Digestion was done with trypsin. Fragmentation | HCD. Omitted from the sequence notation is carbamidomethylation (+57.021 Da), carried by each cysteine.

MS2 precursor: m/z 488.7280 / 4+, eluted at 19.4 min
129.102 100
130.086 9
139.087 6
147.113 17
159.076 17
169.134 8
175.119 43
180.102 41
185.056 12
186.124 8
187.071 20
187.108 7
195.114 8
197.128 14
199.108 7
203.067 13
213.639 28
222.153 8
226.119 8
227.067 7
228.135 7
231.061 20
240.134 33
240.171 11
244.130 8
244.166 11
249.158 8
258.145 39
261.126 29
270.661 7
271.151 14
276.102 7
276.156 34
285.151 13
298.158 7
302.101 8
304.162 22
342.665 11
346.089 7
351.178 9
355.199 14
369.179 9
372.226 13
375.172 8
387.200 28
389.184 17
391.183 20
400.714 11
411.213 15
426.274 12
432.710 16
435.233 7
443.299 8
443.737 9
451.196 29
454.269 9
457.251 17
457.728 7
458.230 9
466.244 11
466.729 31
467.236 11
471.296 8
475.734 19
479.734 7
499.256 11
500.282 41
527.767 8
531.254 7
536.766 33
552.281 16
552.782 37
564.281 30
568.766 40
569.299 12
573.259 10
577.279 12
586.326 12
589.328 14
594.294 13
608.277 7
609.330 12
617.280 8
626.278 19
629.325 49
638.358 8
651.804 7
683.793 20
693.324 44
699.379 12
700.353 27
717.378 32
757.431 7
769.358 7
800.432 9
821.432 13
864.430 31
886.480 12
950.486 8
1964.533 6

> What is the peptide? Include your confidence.
KKDVDDDGEEKELM(ox)ER (99%)

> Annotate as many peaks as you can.
y1: 175.119
y2: 304.162
y3: 451.196
y4: 564.281
y5: 693.324
y6(2+): 411.213
y7(2+): 475.734
y9(2+): 568.766
y10(2+): 626.278
y11(2+): 683.793
b2(2+): 129.102
b3: 372.226
b4: 471.296
b5: 586.326
b6(2+): 351.178
y3-CH4SO: 387.200
y4-CH4SO: 500.282
y5-CH4SO: 629.325
y7-CH4SO(2+): 443.737
y7-H2O(2+): 466.729
y8-H2O(2+): 531.254
y9-CH4SO(2+): 536.766
y10-H2O(2+): 617.280
b2-NH3: 240.171
b3-NH3: 355.199
b4-NH3: 454.269
b5-NH3: 569.299
b5-NH3(2+): 285.151
b6-NH3(2+): 342.665
a4: 443.299
DGE internal: 302.101
DDD internal: 346.089

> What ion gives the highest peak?
The peak at m/z 129.102 belongs to b2(2+), i.e. the first 2 residues (KK), charge 2+.

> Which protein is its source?
ATP-binding cassette sub-family F member 1 (ABCF1, Q8NE71), residues 85 to 100.

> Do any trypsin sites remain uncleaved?
It contains 3, located after K1, K2 and K11.